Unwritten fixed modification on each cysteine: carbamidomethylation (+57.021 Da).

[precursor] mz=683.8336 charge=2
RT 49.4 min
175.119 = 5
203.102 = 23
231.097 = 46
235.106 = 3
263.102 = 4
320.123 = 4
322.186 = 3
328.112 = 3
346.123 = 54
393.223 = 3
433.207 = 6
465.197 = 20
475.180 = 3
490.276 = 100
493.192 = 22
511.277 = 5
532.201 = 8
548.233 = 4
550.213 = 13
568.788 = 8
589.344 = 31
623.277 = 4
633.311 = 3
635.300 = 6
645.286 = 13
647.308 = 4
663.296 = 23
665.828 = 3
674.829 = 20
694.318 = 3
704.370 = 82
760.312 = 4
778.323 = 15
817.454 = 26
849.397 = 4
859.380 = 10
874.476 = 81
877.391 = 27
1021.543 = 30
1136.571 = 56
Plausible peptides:
1) TEDFGLDVPAFR: very strong
PTMs: none | Calculated mass: 1365.6565 Da | Share of listed intensity explained: 98% | Order not fixed by the main ion series: none
Peak annotations:
175.12,y1
322.19,y2
393.22,y3
490.28,y4
589.34,y5
704.37,y6
817.45,y7
874.48,y8
1021.54,y9
511.28,y9²⁺
1136.57,y10
568.79,y10²⁺
633.31,y11²⁺
231.10,b2
346.12,b3
493.19,b4
550.21,b5
663.30,b6
778.32,b7
877.39,b8
328.11,b3-H2O
475.18,b4-H2O
532.20,b5-H2O
645.29,b6-H2O
760.31,b7-H2O
859.38,b8-H2O
203.10,a2
465.20,a4
635.30,a6
849.40,a8
674.83,precursor-H2O²⁺
235.11,int. DF-CO
263.10,int. DF
320.12,int. DFG
433.21,int. DFGL

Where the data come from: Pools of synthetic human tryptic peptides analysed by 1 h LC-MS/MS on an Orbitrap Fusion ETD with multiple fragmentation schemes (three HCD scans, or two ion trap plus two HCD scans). Conditions of this sample: run type: standard. Fragmentation used: HCD. No biological sample was used; the peptides were synthesised.